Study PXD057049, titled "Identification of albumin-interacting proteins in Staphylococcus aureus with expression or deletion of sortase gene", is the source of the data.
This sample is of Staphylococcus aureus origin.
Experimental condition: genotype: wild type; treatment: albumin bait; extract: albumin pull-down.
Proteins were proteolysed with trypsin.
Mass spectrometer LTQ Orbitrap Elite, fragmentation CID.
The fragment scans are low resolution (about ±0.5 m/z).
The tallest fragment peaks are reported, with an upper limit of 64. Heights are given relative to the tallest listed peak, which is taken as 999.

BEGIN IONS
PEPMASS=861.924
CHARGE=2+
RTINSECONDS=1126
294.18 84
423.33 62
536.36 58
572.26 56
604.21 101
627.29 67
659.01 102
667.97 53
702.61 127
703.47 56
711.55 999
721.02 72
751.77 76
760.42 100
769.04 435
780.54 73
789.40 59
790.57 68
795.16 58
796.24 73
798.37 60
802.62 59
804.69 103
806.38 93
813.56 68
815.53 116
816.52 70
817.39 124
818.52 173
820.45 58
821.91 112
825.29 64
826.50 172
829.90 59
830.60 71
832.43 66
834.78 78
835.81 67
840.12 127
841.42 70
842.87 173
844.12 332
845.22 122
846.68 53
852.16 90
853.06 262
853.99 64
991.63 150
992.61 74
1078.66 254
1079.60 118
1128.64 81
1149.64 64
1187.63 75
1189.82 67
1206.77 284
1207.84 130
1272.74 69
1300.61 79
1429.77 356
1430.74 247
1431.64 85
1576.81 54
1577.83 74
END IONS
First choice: SVDSQGASGQNRIEFK (prob. 99%)
Modifications: none
Elemental formula: C71H115N23O27
Share of listed intensity explained: 59%
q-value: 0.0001
Neutral mass: 1721.833 Da
Fragment ions: 294.18 y2, 423.33 y3, 536.36 y4, 604.21 y11++, 627.29 b7-H2O, 659.01 y12-H2O++, 667.97 y12++, 702.61 y13-H2O++, 711.55 y13++, 769.04 y14++, 789.40 b9, 806.38 y6, 818.52 y15++, 853.06 precursor-H2O++, 991.63 y8, 992.61 y8 M+1, 1078.66 y9, 1079.60 y9 M+1, 1149.64 y10, 1187.63 b12, 1189.82 y11-NH3, 1206.77 y11, 1207.84 y11 M+1, 1272.74 a13, 1300.61 b13, 1429.77 b14, 1430.74 b14 M+1, 1576.81 b15